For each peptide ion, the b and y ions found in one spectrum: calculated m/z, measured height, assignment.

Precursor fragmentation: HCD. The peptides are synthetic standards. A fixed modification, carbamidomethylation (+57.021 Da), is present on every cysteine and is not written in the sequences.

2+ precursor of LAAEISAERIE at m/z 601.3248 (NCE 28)
148.060 9 y1
185.128 100 b2
256.166 49 b3
261.145 8 y2
352.682 2 y6^2+
385.208 82 b4
409.224 11 y7^2+
417.246 12 y3
471.256 13 b9^2+
473.746 2 y8^2+
498.292 13 b5
509.264 5 y9^2+
527.798 2 b10^2+
544.783 7 y10^2+
546.288 16 y4
585.324 3 b6
617.325 27 y5
704.357 100 y6
817.441 47 y7
941.505 4 b9
946.484 20 y8
1017.521 35 y9
1054.589 1 b10
1088.558 10 y10

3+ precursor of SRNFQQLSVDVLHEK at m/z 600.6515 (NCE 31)
147.113 6 y1
244.140 4 b2
253.130 4 b4^2+
276.155 8 y2
313.187 3 y5^2+
317.159 42 b5^2+
358.183 10 b3
370.701 6 y6^2+
381.188 40 b6^2+
413.214 43 y3
420.235 11 y7^2+
437.730 13 b7^2+
463.751 13 y8^2+
481.246 14 b8^2+
505.252 27 b4
520.293 5 y9^2+
526.298 27 y4
530.780 2 b9^2+
588.294 3 b10^2+
625.367 27 y5
633.310 65 b5
694.370 2 b12^2+
740.394 73 y6
761.369 87 b6
762.900 2 b13^2+
827.421 2 b14^2+
839.462 43 y7
874.453 17 b7
926.494 100 y8
961.485 12 b8
1039.578 22 y9
1060.553 2 b9
1167.637 3 y10
1175.580 4 b10
1387.733 2 b12

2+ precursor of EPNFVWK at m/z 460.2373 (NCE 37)
147.113 56 y1
333.192 100 y2
395.716 3 y6^2+
432.261 22 y3
579.329 10 y4
693.372 9 y5

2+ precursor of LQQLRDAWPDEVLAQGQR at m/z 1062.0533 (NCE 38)
175.119 61 y1
242.150 65 b2
303.178 7 y2
360.199 17 y3
370.208 39 b3
488.258 13 y4
559.295 22 y5
639.394 17 b5
672.379 17 y6
676.833 7 b11^2+
754.421 63 b6
771.447 30 y7
825.458 15 b7
900.490 100 y8
1011.537 57 b8
1015.517 11 y9
1112.569 91 y10
1223.617 74 b10
1298.649 30 y11
1352.659 33 b11
1369.686 41 y12
1451.728 11 b12
1484.713 20 y13
1564.812 11 b13
1635.849 9 b14

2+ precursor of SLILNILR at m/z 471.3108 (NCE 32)
175.119 12 y1
201.123 50 b2
288.203 6 y2
314.207 12 b3
371.253 1 y6^2+
401.287 7 y3
515.330 51 y4
628.414 100 y5
741.498 89 y6

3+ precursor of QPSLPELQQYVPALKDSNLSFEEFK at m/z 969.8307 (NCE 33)
147.113 33 y1
226.119 15 b2
294.181 64 y2
313.151 11 b3
423.224 21 y3
450.229 15 y7^2+
552.266 20 y4
652.330 11 b6
699.335 25 y5
728.870 8 y12^2+
765.414 8 b7
786.367 36 y6
812.914 48 y14^2+
862.449 10 y15^2+
899.451 16 y7
1013.494 16 y8
1021.531 10 b9
1100.526 34 y9
1215.553 46 y10
1241.629 15 y21^2+
1343.648 36 y11
1456.732 11 y12
1527.769 8 y13
1624.822 100 y14

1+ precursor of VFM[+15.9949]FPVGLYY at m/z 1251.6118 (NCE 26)
345.145 2 y2
394.180 26 b3
515.250 2 y4
541.248 19 b4
638.301 14 b5
711.371 100 y6
737.369 22 b6
794.391 15 b7
858.440 30 y7
907.475 52 b8
1005.475 5 y8
1070.538 25 b9

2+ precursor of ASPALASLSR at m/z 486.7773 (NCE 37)
159.076 9 b2
175.119 12 y1
256.129 9 b3
262.151 4 y2
327.166 5 b4
375.235 6 y3
407.743 22 y8^2+
440.250 3 b5
462.267 35 y4
533.304 83 y5
646.388 100 y6
717.425 82 y7
814.478 31 y8

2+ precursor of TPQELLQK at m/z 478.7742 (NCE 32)
147.113 19 y1
199.108 10 b2
275.171 12 y2
327.166 2 b3
379.724 1 y6^2+
388.255 11 y3
428.250 100 y7^2+
456.209 7 b4
501.340 10 y4
569.293 9 b5
630.382 23 y5
682.377 4 b6
758.441 27 y6
855.493 10 y7

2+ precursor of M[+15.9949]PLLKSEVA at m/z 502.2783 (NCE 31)
189.123 98 y2
245.095 93 b2
358.180 89 b3
408.220 45 b7^2+
428.761 74 y8^2+
457.754 50 b8^2+
471.264 63 b4
533.293 70 y5
599.359 22 b5
646.377 100 y6
759.461 50 y7
815.433 98 b7
856.514 71 y8
914.502 21 b8

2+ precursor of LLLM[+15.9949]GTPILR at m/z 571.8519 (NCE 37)
175.119 18 y1
227.175 69 b2
288.203 5 y2
340.259 10 b3
401.287 2 y3
402.226 4 y7^2+
458.768 5 y8^2+
498.340 54 y4
599.388 9 y5
656.409 100 y6
803.444 38 y7
916.528 19 y8
1029.613 1 y9

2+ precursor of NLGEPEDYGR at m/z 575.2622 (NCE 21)
228.134 60 b2
232.140 1 y2
285.156 10 b3
368.667 7 y6^2+
395.204 3 y3
414.198 48 b4
510.231 2 y4
518.241 7 y9^2+
736.326 100 y6
865.369 9 y7
922.390 75 y8